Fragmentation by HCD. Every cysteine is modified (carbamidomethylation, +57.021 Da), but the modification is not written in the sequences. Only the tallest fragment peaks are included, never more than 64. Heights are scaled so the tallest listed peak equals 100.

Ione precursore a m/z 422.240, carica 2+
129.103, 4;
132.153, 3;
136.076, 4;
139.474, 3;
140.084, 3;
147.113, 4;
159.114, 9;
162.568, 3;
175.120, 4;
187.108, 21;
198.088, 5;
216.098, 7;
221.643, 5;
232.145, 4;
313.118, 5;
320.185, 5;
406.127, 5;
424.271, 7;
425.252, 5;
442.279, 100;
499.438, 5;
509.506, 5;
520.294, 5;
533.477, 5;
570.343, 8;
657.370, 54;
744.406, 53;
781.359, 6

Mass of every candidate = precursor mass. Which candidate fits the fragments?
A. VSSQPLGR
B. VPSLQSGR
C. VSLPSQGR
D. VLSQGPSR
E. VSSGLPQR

A, sequence VSSQPLGR. Matched b and y fragment ions: 7 for A, 3 for B, 5 for C, 2 for D and 5 for E.

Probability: 0.99
Peak annotations: 159.114 (a2), 175.120 (y1), 187.108 (b2), 198.088 (int(SQ-H2O)), 216.098 (int(SQ)), 221.643 (y4^2), 320.185 (y6-H2O^2), 424.271 (y4-H2O), 425.252 (y4-NH3), 442.279 (y4), 570.343 (y5), 657.370 (y6), 744.406 (y7)